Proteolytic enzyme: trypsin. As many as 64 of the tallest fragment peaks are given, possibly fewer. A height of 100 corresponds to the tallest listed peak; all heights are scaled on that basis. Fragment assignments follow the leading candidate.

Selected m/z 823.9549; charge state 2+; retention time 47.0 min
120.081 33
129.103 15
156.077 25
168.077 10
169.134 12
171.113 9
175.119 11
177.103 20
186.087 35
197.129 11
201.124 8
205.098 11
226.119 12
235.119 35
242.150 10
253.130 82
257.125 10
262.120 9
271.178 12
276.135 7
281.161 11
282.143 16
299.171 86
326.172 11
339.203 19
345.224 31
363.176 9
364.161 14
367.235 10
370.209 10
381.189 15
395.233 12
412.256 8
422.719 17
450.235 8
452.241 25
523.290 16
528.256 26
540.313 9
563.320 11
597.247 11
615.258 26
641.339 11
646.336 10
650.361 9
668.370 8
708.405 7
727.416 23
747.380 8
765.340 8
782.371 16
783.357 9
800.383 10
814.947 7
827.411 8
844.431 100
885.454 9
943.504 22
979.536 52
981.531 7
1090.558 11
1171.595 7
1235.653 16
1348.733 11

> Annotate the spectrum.
120.081: F immonium
156.077: y1
168.077: b2-H2O
171.113: int GI
186.087: b2
226.119: int QP
235.119: y2-H2O
242.150: int QL
253.130: y2
257.125: int GAQ
271.178: a3
276.135: int FQ
281.161: b3-H2O
282.143: b3-NH3
299.171: b3
339.203: int PQL
363.176: y3-H2O
364.161: y3-NH3
370.209: int LGAQ
381.189: y3
395.233: b4-NH3
412.256: b4
523.290: b6-NH3
528.256: y4
540.313: b6
641.339: y5
650.361: b7-H2O
668.370: b7
727.416: int PQLIFQ
814.947: precursor-H2O 2+
979.536: y8
1090.558: y9-NH3
1235.653: y11
1348.733: y12

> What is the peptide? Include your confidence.
  QGILGAQPQLIFQPH (prob. 0.99)

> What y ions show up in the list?
y1, y2, y3, y4, y5, y8, y11 and y12.